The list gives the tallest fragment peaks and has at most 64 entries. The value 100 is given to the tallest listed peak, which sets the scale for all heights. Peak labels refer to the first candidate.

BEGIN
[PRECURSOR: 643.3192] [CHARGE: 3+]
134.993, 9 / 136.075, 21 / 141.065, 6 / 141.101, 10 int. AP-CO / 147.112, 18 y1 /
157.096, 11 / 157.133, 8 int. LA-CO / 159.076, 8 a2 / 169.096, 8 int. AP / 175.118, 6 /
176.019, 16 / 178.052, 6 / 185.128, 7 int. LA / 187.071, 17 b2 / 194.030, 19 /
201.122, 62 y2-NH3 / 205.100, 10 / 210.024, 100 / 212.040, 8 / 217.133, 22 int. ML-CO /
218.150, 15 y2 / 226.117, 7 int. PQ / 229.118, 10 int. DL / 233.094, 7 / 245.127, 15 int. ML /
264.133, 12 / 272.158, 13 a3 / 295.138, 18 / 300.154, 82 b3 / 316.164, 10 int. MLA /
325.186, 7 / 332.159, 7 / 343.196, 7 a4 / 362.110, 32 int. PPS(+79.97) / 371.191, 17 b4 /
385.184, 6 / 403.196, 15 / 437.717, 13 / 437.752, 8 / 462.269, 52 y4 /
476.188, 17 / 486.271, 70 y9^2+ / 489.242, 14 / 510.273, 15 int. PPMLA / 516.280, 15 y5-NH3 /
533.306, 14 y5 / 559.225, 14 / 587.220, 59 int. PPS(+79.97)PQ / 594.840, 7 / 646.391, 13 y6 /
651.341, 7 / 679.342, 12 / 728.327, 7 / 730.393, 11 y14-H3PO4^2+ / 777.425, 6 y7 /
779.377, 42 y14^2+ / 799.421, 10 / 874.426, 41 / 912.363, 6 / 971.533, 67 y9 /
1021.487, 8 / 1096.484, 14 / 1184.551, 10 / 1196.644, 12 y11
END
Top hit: ADLAPPS(+79.97)PQPPMLAPFAK
Confidence: near certain
Modifications: phosphorylation on S7
Theoretical neutral mass: 1926.9315 Da
Precursor error: +2.2 ppm
Share of listed intensity explained: 61%
Source protein: Transcription initiation factor TFIID subunit 3 (Taf3, Q5HZG4)
Protein's organism: Mus musculus
Neutral mass: 1926.936 Da

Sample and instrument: Derived from Mus musculus. The mass spectrometer was Q Exactive Plus.